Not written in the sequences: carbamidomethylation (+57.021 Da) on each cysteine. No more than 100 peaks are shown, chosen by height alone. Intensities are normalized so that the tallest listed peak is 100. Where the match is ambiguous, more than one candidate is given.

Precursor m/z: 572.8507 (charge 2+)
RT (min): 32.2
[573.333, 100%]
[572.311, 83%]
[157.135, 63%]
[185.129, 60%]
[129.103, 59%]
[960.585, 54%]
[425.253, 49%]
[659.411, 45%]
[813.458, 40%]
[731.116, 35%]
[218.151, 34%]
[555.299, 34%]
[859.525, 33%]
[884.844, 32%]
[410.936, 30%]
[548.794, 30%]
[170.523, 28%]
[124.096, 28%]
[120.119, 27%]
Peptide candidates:
1. ALTSLALKEAK - 0.90
PTMs: none; Chemical formula: C51H93N13O16; Calculated monoisotopic mass: 1143.6863 Da; Explained intensity: 40%; Backbone bonds with an ion: 4 of 10; Measured neutral mass: 1143.687 Da
Fragment ions: 218.151 [y2]; 659.411 [y6]; 859.525 [y8]; 960.585 [y9]; 185.129 [b2]; 129.103 [y1-H2O]; 157.135 [a2]

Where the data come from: Biological source: Arabidopsis thaliana. Digest: trypsin. Spectra from Orbitrap Exploris 480, fragmentation method HCD.